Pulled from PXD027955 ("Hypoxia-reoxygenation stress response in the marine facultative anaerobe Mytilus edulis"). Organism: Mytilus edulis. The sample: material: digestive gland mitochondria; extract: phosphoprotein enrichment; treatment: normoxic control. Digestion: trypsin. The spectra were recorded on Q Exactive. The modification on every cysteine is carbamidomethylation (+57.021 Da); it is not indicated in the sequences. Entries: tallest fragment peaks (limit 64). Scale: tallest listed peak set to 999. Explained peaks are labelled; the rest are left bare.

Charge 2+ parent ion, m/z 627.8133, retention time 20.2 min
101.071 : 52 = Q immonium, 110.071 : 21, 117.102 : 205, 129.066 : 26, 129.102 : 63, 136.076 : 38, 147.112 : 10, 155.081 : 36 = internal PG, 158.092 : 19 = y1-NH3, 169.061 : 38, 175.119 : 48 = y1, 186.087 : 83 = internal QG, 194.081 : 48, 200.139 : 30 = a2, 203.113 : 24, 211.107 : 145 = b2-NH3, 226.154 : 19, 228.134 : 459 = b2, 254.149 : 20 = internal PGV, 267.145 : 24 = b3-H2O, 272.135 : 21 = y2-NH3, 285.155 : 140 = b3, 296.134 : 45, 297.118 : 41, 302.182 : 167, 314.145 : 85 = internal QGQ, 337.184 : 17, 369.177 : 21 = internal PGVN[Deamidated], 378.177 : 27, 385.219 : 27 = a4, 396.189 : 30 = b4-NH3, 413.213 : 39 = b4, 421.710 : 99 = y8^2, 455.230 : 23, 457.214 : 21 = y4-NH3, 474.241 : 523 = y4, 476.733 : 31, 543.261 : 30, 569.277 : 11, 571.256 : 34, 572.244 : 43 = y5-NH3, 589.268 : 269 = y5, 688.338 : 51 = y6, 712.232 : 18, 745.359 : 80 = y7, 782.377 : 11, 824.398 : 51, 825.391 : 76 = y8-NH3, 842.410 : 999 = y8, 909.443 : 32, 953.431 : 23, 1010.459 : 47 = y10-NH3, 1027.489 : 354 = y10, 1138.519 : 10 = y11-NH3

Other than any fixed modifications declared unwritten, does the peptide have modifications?
Reportable modification: yes; deamidation on N8.

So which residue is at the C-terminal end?
Arginine, R.

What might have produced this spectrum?
VQGQPGVN[Deamidated]GQNR, firm, 99%

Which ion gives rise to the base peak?
m/z 842.410 is due to y8, that is, the last 8 residues (PGVNGQNR), charge 1+.

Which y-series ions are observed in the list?
y1, y4, y5, y6, y7, y8 and y10.

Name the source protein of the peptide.
DUOX (MEDL_49121, A0A8S3TS27), residues 45 to 56.

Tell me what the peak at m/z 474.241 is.
mz=474.241; ion=y4; description=the last 4 residues (GQNR), charge 1+